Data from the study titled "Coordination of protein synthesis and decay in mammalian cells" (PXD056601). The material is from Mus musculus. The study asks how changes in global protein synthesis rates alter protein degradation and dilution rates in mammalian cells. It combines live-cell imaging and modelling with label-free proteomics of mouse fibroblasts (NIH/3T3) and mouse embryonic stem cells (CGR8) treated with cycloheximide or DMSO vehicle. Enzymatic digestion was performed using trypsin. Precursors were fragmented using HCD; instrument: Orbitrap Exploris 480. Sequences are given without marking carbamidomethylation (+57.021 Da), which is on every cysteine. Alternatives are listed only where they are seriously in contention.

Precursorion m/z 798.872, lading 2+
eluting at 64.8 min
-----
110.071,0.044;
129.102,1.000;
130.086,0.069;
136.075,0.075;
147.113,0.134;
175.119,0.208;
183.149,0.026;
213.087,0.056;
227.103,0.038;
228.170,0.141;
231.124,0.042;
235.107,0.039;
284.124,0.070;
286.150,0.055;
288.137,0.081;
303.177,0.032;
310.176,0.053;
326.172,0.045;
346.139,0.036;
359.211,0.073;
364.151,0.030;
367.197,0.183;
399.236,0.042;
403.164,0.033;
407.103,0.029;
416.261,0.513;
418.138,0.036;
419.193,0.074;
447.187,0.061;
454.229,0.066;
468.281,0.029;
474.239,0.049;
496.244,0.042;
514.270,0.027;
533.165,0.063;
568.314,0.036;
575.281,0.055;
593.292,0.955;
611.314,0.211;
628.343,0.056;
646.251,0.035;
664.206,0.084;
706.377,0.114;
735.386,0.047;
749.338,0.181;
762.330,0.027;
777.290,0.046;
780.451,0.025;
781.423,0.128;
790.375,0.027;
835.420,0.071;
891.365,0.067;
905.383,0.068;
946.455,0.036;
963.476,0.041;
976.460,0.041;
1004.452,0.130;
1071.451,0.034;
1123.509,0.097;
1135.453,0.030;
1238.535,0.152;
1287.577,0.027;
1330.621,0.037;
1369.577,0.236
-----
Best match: VKMDCQEIPEGYK
Est. probability: 0.99
Mods: only the fixed ones
Matched intensity: 65%
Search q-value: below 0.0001
Species: Mus musculus
Measured neutral mass: 1595.729 Da
Peak labels: 147.113 = y1 +K; 310.176 = y2 +Y; 367.197 = y3 +G; 496.244 = y4 +E; 593.292 = y5 +P; 706.377 = y6 +I; 835.420 = y7 +E; 963.476 = y8 +Q; 1123.509 = y9 +C; 1238.535 = y10 +D; 1369.577 = y11 +M; 749.338 = y12++ +K; 228.170 = b2 +VK; 359.211 = b3 +M; 474.239 = b4 +D; 762.330 = b6 +CQ; 891.365 = b7 +E; 1004.452 = b8 +I; 1287.577 = b11 +PEG; 129.102 = y1-H2O; 130.086 = y1-NH3; 575.281 = y5-H2O; 946.455 = y8-NH3; 976.460 = a8; 227.103 = internal PE; 284.124 = internal PEG; 407.103 = internal MDC; 418.138 = internal CQE; 447.187 = internal PEGY; 533.165 = internal DCQE; 136.075 = immonium Y